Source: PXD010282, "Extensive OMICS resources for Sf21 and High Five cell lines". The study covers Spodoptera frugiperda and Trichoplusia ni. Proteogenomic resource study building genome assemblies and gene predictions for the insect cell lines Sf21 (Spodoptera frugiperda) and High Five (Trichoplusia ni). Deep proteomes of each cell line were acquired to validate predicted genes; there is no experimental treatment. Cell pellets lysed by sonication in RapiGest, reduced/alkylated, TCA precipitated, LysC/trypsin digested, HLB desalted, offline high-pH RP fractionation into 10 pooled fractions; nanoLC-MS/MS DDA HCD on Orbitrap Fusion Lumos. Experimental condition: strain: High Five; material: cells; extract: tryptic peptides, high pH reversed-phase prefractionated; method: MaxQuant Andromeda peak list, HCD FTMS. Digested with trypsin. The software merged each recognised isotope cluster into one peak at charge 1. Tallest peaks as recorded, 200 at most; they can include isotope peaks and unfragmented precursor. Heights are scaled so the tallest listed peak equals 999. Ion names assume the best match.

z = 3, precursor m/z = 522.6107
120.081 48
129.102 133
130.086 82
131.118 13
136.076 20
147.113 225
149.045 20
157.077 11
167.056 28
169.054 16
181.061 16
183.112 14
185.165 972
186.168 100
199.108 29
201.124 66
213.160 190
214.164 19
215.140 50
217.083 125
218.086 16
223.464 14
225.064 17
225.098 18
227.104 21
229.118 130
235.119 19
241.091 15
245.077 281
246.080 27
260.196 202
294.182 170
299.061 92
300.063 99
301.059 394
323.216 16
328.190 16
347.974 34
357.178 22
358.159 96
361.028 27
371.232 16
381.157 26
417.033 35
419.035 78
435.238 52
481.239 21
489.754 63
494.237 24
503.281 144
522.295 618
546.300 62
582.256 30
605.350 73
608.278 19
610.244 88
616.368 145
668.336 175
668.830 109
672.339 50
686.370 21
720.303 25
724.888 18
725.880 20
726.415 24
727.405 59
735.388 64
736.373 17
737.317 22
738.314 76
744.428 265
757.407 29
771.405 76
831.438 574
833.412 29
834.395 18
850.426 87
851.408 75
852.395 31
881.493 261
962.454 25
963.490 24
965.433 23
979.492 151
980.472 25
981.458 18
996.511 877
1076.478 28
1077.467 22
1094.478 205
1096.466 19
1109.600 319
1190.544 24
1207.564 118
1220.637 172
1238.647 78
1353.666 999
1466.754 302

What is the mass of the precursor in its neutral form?
Applying (m/z − 1.00728) × 3 yields 1564.810 Da.

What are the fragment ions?
129.102 (y1-H2O), 130.086 (y1-NH3), 147.113 (y1), 185.165 (a2), 186.168 (a2 isotope), 201.124 (internal ID-CO), 213.160 (b2), 214.164 (b2 isotope), 217.083 (internal DE-CO), 218.086 (internal DE-CO isotope), 229.118 (internal ID), 245.077 (internal DE), 246.080 (internal DE isotope), 260.196 (y2), 328.190 (b3), 357.178 (internal INE), 358.159 (internal IDE), 371.232 (y3-H2O), 489.754 (y8-H2O++), 494.237 (internal LN[Deamidated]HQ), 503.281 (y4), 546.300 (y9-H2O++), 616.368 (y5), 668.336 (y11-H2O++), 726.415 (y6-H2O), 727.405 (y6-NH3), 744.428 (y6), 881.493 (y7), 979.492 (y8-NH3), 996.511 (y8), 1109.600 (y9), 1220.637 (y10-H2O), 1238.647 (y10), 1353.666 (y11), 1466.754 (y12)

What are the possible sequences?
VIDELN[Deamidated]HQINELK, 0.99

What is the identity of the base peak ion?
Ion: y11. m/z: 1353.666. Corresponds to the last 11 residues (DELNHQINELK), charge 1+.